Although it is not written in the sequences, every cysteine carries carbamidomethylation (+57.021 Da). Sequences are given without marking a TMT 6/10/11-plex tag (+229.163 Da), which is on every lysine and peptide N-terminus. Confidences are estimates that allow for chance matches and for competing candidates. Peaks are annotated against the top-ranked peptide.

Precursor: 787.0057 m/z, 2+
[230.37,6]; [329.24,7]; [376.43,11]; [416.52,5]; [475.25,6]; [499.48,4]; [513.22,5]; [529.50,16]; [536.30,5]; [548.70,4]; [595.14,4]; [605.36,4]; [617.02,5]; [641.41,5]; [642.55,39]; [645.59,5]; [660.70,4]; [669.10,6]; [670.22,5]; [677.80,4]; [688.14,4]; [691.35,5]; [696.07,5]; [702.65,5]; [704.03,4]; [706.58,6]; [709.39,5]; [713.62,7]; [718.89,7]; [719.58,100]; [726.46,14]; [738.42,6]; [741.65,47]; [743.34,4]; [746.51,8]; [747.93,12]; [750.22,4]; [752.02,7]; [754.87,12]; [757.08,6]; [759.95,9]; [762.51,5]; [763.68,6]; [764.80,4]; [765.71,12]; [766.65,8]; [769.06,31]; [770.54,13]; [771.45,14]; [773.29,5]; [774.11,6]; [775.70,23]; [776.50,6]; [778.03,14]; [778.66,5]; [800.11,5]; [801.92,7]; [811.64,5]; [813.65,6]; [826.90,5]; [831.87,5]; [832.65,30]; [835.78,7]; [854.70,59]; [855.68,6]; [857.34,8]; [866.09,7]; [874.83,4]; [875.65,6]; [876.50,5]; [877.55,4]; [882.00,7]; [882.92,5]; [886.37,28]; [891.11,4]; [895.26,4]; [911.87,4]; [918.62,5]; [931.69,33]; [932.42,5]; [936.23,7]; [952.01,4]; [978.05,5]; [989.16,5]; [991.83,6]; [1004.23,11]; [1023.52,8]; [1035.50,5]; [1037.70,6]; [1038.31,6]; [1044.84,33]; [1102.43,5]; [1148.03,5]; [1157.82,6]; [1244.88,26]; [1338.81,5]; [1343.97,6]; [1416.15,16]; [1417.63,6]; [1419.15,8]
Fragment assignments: 416.52 (b2+); 529.50 (b3+); 642.55 (b4+); 713.62 (a5+); 719.58 (y7+); 741.65 (b5+); 778.03 (p-H2O++); 832.65 (y8+); 854.70 (b6+); 855.68 (b6+ 13C); 931.69 (y9+); 1044.84 (y10+); 1157.82 (y11+); 1244.88 (y12+)
Ranking:
1. VSLLVLPPVPGPR, 99%
Modified residues: only the fixed ones | Theoretical neutral mass: 1571.9966 Da | Matched intensity: 41% | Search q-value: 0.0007 | Organism: Mus musculus | Stretches of unproven order: P7-R13

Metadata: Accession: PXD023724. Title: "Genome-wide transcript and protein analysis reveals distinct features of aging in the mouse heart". Sample from Mus musculus. Sample details: strain: Diversity Outbred; material: heart; mixed in run: 10 mice of ages 6, 12 and 18 months, both sexes. Peptides were generated by digestion with trypsin. Measured on Orbitrap Fusion (CID). Expect fragment mass errors of up to 0.5 m/z.